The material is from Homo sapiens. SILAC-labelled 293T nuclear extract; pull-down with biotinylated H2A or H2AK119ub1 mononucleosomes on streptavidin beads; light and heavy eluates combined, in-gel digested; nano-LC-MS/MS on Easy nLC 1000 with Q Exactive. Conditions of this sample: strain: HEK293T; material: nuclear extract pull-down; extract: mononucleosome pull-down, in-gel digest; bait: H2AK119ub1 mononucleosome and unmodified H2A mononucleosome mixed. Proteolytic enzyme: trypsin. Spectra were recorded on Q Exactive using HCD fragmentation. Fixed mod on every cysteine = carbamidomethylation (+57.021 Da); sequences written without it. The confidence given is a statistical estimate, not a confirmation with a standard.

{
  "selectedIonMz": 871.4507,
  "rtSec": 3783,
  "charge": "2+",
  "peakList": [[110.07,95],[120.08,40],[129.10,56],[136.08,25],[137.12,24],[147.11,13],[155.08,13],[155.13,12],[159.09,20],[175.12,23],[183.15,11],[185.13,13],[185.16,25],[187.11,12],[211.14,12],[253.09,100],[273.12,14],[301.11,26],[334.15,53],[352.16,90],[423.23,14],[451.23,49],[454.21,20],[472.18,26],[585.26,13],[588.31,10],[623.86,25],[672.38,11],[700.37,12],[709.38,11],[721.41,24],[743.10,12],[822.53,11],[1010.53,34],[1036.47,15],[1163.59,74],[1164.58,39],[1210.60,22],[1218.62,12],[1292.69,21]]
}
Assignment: HDVVKPAWLLECFK, probability 65%; else anything else, probability 35%
Observed mass: 1740.887 Da
Fragment matches:
immonium H: 110.07
immonium F: 120.08
y1-H2O: 129.10
y1: 147.11
immonium W: 159.09
b2: 253.09
b3-H2O: 334.15
b3: 352.16
b4: 451.23
y3: 454.21
y9: 1163.59